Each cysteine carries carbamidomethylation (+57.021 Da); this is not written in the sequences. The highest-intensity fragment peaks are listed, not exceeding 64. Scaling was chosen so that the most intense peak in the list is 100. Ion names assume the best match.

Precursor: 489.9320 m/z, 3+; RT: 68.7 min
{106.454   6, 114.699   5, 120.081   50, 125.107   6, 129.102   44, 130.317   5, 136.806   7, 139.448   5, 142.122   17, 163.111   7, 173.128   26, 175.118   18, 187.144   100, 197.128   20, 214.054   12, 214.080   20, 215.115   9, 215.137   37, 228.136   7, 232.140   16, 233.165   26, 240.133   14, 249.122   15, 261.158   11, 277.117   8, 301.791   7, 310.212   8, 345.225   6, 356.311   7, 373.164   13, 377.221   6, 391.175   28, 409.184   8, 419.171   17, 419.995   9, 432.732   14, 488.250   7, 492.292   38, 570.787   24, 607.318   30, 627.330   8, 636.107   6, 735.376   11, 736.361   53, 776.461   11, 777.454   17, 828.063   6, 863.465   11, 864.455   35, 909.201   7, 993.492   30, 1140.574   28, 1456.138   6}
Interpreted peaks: y1 +R = 175.12 | y2 +G = 232.14 | y3 +I = 345.23 | y4 +F = 492.29 | y5 +N(deam) = 607.32 | y6 +E = 736.36 | y7 +K = 864.46 | y7++ = 432.73 | y8 +E = 993.49 | y9 +F = 1140.57 | y9++ = 570.79 | y10++ +I = 627.33 | b2 +IT = 215.14 | y2-NH3 = 215.12 | y8-H2O++ = 488.25 | b2-H2O = 197.13 | b3-H2O = 310.21 | a2 = 187.14 | int. IF-CO = 233.17 | int. FE-CO = 249.12 | int. IF = 261.16 | int. FE = 277.12 | imm(F) = 120.08
Call: ITIFEKEN(deam)FIGR
Estimated confidence: very high
Close rivals: none
Modified residues: deamidation on N8
Chemical formula: C68H106N16O20
Calculated monoisotopic mass: 1466.7769 Da
Precursor mass error: -1.9 ppm
Explained intensity: 63%
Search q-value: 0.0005
Neutral mass: 1466.774 Da

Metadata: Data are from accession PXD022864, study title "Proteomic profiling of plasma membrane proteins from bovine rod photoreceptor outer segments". The study covers Bos taurus and Mus musculus. Sample conditions: material: retina serial section; section number: 1. The proteins were cleaved with trypsin. Run on Q Exactive HF, fragmented with HCD.